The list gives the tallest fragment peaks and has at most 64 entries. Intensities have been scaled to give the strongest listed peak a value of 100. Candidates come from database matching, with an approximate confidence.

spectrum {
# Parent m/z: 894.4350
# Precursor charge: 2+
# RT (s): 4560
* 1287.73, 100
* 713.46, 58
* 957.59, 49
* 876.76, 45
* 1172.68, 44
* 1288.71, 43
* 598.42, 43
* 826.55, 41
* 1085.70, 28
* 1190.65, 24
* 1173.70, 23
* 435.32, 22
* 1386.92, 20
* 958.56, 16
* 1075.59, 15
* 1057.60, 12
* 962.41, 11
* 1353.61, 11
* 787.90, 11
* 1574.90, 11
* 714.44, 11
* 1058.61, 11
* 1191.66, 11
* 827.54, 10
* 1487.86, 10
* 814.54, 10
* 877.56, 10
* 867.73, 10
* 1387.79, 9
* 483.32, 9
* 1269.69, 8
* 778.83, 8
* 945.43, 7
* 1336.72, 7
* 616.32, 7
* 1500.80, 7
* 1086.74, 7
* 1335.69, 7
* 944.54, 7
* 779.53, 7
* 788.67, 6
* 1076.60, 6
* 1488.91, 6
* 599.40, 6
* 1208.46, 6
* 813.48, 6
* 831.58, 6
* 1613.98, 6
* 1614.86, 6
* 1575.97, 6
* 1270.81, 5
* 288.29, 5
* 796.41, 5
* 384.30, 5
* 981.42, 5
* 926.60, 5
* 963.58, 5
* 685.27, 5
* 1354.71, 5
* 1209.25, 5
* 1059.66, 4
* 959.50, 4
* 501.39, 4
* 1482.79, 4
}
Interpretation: VNSTVDSQMLDYFLR
Confidence: very high, 99%
Modified residues: none | Chemical formula: C78H122N20O26S | Theoretical neutral mass: 1786.8560 Da | Mass error: -0.3 ppm | Bond coverage: 13 of 14 | Protein match: Glutamine--tRNA ligase (glnS, Q188C8) | Location: 317-331 | Taxon: Clostridioides difficile | Neutral mass: 1786.855 Da
Matched peaks:
  288.29 y2
  384.30 b4-18
  435.32 y3
  483.32 b5-18
  501.39 b5
  598.42 y4
  616.32 b6
  713.46 y5
  714.44 y5 13C
  787.90 y13^2+
  813.48 b8-18
  814.54 b8-17
  826.55 y6
  827.54 y6 13C
  831.58 b8
  944.54 b9-18
  945.43 b9-17
  957.59 y7
  958.56 y7 13C
  962.41 b9
  963.58 b9 13C
  1057.60 b10-18
  1075.59 b10
  1076.60 b10 13C
  1085.70 y8
  1086.74 y8 13C
  1172.68 y9
  1173.70 y9 13C
  1190.65 b11
  1191.66 b11 13C
  1269.69 y10-18
  1270.81 y10-18 13C
  1287.73 y10
  1288.71 y10 13C
  1335.69 b12-18
  1336.72 b12-17
  1353.61 b12
  1354.71 b12 13C
  1386.92 y11
  1387.79 y11 13C
  1482.79 b13-18
  1487.86 y12
  1488.91 y12 13C
  1500.80 b13
  1574.90 y13
  1575.97 y13 13C
  1613.98 b14
  1614.86 b14 13C

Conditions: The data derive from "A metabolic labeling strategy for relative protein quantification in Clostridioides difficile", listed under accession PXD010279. The sample derives from Clostridioides difficile 630. Cytosolic protein from sonicated cells, 14N sample mixed 1:1 with 15N heavy standard, SDS-PAGE with 10 gel slices, in-gel trypsin digestion, iRT peptides; nanoLC C18 80 min gradient, LTQ Orbitrap Velos Pro, top-20 DDA. The sample: strain: 630Δerm; material: cells; extract: cytosolic protein fraction; medium: brain heart infusion (BHI) complex medium; time: late exponential phase; internal standard: 15N-labelled cells grown on 15N-CDCM. Peptides were produced with trypsin as the protease. These are CID spectra acquired on LTQ Orbitrap Velos. Fragments were measured at unit resolution, so match them within 0.5 m/z.